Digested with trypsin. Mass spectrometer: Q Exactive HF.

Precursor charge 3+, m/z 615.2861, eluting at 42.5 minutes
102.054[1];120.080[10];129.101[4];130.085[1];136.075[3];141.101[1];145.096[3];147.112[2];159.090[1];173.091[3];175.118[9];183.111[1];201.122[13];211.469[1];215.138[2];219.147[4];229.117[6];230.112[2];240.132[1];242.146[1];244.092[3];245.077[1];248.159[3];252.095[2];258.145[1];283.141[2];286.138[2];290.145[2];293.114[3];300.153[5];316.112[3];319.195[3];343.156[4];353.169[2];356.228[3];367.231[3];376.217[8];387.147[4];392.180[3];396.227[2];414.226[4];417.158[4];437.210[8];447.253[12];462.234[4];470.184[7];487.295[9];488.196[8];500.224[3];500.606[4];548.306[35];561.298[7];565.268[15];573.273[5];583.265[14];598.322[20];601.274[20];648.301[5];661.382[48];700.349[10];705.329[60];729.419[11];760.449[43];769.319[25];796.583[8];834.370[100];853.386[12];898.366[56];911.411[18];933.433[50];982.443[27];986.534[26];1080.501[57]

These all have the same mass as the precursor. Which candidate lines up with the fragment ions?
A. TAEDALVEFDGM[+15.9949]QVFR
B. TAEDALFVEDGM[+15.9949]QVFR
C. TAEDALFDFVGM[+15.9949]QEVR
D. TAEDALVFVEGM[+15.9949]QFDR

Option D. Matched fragment ions of the b and y series: 6 for A, 5 for B, 5 for C and 12 for D.

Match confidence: 99%
Identified fragments:
175.118: y(1)+
290.145: y(2)+
437.210: y(3)+
565.268: y(4)+
283.141: y(4)++
769.319: y(6)+
898.366: y(7)+
173.091: b(2)+
417.158: b(4)+
488.196: b(5)+
601.274: b(6)+
700.349: b(7)+
648.301: y(5)-CH4SO+
705.329: y(6)-CH4SO+
834.370: y(7)-CH4SO+
933.433: y(8)-CH4SO+
1080.501: y(9)-CH4SO+
470.184: b(5)-H2O+
583.265: b(6)-H2O+
145.096: a(2)+
286.138: internal VEG
300.153: internal DAL
316.112: internal AED
387.147: internal AEDA
102.054: Imm-E
120.080: Imm-F
Probable co-eluting peptide: DIYEKFDAVVLTAGATK/3 at m/z 614.32, with y(1)+ 147.112, b(2)+ 229.117, y(2)+ 248.159, y(3)+ 319.195, y(4)+ 376.217, b(3)+ 392.180, y(5)+ 447.253, y(7)+ 661.382, y(8)+ 760.449, b(7)+ 911.411, b(8)+ 982.443